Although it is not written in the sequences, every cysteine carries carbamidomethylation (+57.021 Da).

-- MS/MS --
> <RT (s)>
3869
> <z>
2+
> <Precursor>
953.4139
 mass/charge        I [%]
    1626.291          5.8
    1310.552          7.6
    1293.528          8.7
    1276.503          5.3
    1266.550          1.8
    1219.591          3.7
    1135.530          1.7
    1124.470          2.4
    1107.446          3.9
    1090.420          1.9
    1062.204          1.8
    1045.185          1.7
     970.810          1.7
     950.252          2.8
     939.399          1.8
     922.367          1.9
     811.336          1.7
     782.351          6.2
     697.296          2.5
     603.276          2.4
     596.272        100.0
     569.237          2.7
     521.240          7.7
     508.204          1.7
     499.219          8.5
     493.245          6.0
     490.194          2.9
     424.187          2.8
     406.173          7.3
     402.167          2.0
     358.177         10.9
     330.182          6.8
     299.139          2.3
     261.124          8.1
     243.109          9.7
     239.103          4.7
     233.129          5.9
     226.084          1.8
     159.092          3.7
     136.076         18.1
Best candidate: NQYYQNQGQWPPYYG - 0.99
Mods: none
Theoretical neutral mass: 1904.8118 Da
Share of listed intensity explained: 82%
Cleavages seen: 11 of 14
Species: Homo sapiens
Observed mass: 1904.813 Da
Marked peaks: 136.08 -> Imm-Y; 159.09 -> Imm-W; 226.08 -> b2-NH3; 233.13 -> int(PY-CO); 239.10 -> y2; 243.11 -> b2; 261.12 -> int(PY); 358.18 -> int(PPY); 402.17 -> y3; 406.17 -> b3; 424.19 -> int(PYY); 499.22 -> y4; 521.24 -> int(PPYY); 569.24 -> b4; 596.27 -> y5; 697.30 -> b5; 782.35 -> y6; 811.34 -> b6; 922.37 -> b7-NH3; 939.40 -> b7; 1107.45 -> b9-NH3; 1124.47 -> b9; 1293.53 -> b10-NH3; 1310.55 -> b10

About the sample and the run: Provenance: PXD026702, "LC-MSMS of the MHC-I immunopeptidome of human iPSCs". Sample: Homo sapiens. The study profiles MHC class I-presented peptides of human induced pluripotent stem cells to find pluripotency-associated peptides that could serve as shared tumor-specific antigens. Three iPSC lines were analysed either untreated or after interferon gamma treatment to raise MHC-I levels, each in two technical injections. The samples were not digested with a protease. Instrument of acquisition: Q Exactive HF.